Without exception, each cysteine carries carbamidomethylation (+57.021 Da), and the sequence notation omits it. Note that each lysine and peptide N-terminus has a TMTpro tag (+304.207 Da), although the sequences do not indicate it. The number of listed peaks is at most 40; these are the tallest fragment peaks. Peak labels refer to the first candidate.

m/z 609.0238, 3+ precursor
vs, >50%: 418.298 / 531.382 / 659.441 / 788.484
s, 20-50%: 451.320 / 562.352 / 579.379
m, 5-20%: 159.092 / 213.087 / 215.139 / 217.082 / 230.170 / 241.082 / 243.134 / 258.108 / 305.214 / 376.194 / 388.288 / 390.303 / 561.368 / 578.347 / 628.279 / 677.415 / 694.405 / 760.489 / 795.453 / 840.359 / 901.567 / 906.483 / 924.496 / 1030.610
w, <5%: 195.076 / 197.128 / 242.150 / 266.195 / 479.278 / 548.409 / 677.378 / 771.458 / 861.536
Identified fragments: 451.32: y1+; 579.38: y2+; 694.41: y3+; 795.45: y4+; 924.50: y5+; 418.30: b1+; 531.38: b2+; 659.44: b3+; 788.48: b4+; 901.57: b5+; 1030.61: b6+; 561.37: y2-H2O+; 562.35: y2-NH3+; 677.38: y3-NH3+; 906.48: y5-H2O+; 771.46: b4-NH3+; 390.30: a1+; 760.49: a4+; 215.14: EL-CO internal; 217.08: TD internal; 242.15: IQ internal; 243.13: EL internal; 258.11: QE internal; 305.21: cleaved tag
Candidate peptides:
1. IIQELETDQK (prob. 99%)
Modifications: only the fixed ones | Elemental formula: C68[13C]14H139N15[15N]4O26 | Precursor mass error: +0.3 ppm | Intensity explained: 84% | Cleavages seen: 9 of 9 | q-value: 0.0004 | Species: Python bivittatus | Measured neutral mass: 1824.050 Da

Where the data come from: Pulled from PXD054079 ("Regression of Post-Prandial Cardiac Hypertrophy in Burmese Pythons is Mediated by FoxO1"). The analysed material came from Python bivittatus. The sample: material: heart ventricle tissue; mixed: pooled feeding timepoints (TMT multiplex). For digestion, trypsin was used. Note that the instrument was Q Exactive HF-X. Fragment peaks have been charge-reduced to 1+ wherever their charge could be determined.